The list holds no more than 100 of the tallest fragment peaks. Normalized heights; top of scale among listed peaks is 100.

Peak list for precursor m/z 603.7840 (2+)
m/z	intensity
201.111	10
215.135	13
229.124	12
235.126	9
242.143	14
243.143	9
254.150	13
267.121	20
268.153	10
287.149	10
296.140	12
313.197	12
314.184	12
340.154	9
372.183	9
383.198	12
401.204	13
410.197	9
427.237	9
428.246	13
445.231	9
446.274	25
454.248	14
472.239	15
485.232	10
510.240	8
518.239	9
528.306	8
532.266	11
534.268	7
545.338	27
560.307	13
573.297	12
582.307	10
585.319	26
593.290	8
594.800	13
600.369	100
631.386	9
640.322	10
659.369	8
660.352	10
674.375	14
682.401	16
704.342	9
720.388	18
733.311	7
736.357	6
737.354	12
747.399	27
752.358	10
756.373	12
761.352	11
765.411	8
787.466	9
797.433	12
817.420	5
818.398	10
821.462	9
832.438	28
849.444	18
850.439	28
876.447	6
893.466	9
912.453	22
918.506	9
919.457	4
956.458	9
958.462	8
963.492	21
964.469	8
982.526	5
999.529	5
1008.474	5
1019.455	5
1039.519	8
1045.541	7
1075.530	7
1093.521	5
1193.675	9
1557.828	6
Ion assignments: 545.34: y5; 446.27: y4; 912.45: y8; 267.12: a2; 682.40: y6; 797.43: y7; 528.31: y5-NH3; 1075.53: y9
Best match: MYDDHVGTLR (strong)
Calculated monoisotopic mass: 1205.5499 Da | Observed mass: 1205.553 Da | Residues whose order the peaks leave open: G7-R10

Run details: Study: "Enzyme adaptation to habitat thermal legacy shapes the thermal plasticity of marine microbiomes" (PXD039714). The sample: organism: marine sediment microbial community; material: marine sediment proteome. Digestion enzyme: trypsin. The measurements were made on TripleTOF 5600.